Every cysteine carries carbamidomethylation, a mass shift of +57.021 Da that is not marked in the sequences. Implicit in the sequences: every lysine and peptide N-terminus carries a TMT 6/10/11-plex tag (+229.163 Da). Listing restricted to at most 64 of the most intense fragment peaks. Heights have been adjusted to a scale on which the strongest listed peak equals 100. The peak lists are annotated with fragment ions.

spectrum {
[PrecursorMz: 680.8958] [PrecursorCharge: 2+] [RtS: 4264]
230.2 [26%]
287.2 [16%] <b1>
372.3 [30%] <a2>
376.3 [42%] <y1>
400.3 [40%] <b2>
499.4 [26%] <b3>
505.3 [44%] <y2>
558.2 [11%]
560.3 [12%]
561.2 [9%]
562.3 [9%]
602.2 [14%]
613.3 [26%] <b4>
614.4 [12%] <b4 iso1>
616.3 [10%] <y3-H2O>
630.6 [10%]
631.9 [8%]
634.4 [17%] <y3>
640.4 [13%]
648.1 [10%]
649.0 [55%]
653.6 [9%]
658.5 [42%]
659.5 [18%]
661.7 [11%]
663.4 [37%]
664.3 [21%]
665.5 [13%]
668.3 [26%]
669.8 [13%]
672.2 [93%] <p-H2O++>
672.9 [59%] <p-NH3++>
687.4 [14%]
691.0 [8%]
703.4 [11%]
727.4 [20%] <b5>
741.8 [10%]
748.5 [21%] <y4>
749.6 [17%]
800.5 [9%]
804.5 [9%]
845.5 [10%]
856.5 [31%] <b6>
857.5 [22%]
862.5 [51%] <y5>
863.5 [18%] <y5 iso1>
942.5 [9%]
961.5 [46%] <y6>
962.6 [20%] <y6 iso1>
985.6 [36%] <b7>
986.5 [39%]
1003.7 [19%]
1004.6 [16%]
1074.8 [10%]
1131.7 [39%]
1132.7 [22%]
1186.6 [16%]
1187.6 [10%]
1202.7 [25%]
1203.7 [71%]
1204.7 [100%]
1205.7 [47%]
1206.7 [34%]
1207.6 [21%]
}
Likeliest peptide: GIVNNEEK
Confidence: 99%
PTMs: only the fixed ones | Theoretical neutral mass: 1359.7764 Da | Precursor error: +0.5 ppm | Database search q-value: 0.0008 | From protein: Discoidin, CUB and LCCL domain-containing protein 1 (DCBLD1, Q8N8Z6) | Location: 360-367 | Residues the ladder does not order: none

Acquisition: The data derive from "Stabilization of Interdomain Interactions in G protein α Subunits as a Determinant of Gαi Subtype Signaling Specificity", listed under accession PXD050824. The sample was obtained from Homo sapiens. Protein digestion was performed with trypsin. Instrument used: Orbitrap Fusion. Fragmentation used: CID. Low-resolution MS/MS; allow 0.5 m/z on fragment masses.